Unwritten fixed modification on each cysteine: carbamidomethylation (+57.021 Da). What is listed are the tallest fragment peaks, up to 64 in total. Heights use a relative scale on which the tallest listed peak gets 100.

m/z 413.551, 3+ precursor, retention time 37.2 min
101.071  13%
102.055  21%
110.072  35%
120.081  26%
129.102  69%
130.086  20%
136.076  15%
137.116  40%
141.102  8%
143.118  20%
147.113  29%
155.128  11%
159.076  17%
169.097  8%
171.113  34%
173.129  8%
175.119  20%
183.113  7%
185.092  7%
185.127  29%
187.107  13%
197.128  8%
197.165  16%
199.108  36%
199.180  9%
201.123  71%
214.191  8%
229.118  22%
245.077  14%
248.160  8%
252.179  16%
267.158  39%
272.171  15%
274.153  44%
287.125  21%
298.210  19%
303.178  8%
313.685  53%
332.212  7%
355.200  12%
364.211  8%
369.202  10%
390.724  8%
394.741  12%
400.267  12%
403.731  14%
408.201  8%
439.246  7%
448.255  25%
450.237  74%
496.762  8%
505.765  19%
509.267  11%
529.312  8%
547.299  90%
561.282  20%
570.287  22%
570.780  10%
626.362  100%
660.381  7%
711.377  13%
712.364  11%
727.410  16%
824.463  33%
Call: VEDAPTPEKPR (99%)
Modified residues: none
Theoretical neutral mass: 1237.6303 Da
Intensity explained: 36%
Bond coverage: 10 of 10
From protein: SWI/SNF complex subunit SMARCC2 (SMARCC2, Q8TAQ2)
Residues: 225-235
Measured neutral mass: 1237.631 Da
Peak identities: 102.06 [Imm-E]; 175.12 [y1]; 201.12 [a2]; 229.12 [b2]; 272.17 [y2]; 313.69 [y5^2]; 355.20 [y6-H2O^2]; 364.21 [y6^2]; 400.27 [y3]; 403.73 [y7-H2O^2]; 439.25 [y8-H2O^2]; 448.26 [y8^2]; 496.76 [y9-H2O^2]; 505.77 [y9^2]; 529.31 [y4]; 561.28 [y10-H2O^2]; 570.29 [y10^2]; 626.36 [y5]; 727.41 [y6]; 824.46 [y7]

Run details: The sample originates from Homo sapiens. Fragment ions were generated by HCD.